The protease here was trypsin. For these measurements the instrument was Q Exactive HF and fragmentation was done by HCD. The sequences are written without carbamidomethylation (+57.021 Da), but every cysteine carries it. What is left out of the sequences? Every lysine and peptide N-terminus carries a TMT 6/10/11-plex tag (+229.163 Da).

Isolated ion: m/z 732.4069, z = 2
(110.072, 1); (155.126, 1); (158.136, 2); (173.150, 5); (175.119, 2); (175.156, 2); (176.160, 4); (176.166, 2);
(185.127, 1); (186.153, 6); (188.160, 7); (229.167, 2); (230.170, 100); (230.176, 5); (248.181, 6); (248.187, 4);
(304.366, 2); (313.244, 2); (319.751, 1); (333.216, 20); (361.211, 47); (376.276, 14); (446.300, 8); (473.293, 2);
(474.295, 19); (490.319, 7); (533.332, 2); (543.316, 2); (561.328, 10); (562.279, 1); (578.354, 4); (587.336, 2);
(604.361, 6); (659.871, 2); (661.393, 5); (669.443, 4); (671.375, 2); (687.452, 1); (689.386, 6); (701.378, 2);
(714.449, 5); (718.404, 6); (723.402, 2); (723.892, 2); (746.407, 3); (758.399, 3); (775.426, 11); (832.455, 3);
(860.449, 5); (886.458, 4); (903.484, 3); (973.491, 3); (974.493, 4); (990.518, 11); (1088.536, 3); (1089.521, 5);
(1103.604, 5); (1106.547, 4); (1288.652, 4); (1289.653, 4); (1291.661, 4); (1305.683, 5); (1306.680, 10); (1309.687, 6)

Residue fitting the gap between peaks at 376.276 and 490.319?
The match is asparagine (N): gap 114.043, residue mass 114.043.

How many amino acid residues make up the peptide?
Its length is 9 residues.

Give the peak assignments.
376.276 (y1 +K), 490.319 (y2 +N), 604.361 (y3 +N), 718.404 (y4 +N), 775.426 (y5 +G), 903.484 (y6 +Q), 990.518 (y7 +S), 1103.604 (y8 +I), 361.211 (b1 +M), 474.295 (b2 +I), 561.328 (b3 +S), 689.386 (b4 +Q), 746.407 (b5 +G), 860.449 (b6 +N), 974.493 (b7 +N), 1088.536 (b8 +N), 473.293 (y2-NH3), 587.336 (y3-NH3), 701.378 (y4-NH3), 758.399 (y5-NH3), 886.458 (y6-NH3), 973.491 (y7-NH3), 543.316 (b3-H2O), 671.375 (b4-H2O), 333.216 (a1), 446.300 (a2), 533.332 (a3), 661.393 (a4), 832.455 (a6), 723.402 (precursor-H2O 2+), 723.892 (precursor-NH3 2+), 230.170 (cleaved tag)

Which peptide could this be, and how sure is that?
MISQGNNNK, near certain

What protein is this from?
CCR4-NOT transcription complex subunit 10 (CNOT10, Q9H9A5), residues 178 to 186.

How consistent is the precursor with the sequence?
Computed m/z 732.4057, giving +1.7 ppm error.

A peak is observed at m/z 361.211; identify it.
Peak at m/z 361.211, assigned b1: the first residue (M), charge 1+.